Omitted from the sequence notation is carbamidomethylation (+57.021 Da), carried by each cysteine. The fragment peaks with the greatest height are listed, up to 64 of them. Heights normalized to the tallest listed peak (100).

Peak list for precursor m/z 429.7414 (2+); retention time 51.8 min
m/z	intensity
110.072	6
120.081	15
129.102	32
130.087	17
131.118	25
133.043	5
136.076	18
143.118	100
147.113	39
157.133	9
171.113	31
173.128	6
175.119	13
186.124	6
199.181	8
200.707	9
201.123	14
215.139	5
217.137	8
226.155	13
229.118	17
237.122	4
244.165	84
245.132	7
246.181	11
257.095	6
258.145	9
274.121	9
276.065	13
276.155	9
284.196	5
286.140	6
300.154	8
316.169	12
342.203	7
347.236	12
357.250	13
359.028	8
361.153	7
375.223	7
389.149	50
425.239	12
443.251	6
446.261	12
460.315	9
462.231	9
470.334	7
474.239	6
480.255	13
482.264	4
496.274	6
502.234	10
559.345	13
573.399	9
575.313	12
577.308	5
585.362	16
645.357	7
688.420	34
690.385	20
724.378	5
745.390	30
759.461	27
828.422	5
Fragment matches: {"y1-H2O": 129.10, "y1-NH3": 130.09, "immonium C(cam)": 133.04, "y1": 147.11, "y2-H2O": 226.16, "y2": 244.17, "b2": 274.12, "int DIL": 342.20, "y3": 357.25, "a3": 361.15, "b3": 389.15, "y4": 470.33, "a4": 474.24, "b4": 502.23, "y5": 585.36, "y6": 745.39}
Putative peptide: LCDILPK (prob. 0.98)
Modifications: only the fixed ones | Share of listed intensity explained: 36% | Observed mass: 857.468 Da | Order taken from the database: none
Looks chimeric with: VADILTVK/2 at m/z 429.77, with b2 171.11, y2 246.18, b3 286.14, y4 460.32, y5 573.40, y6 688.42, y7 759.46

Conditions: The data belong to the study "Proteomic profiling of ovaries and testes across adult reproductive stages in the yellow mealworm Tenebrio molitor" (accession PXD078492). Sample organism: Tenebrio molitor. Experimental condition: material: ovary; time: 1 days post-eclosion. Enzyme: trypsin. Data were collected with HCD fragmentation on Q Exactive HF.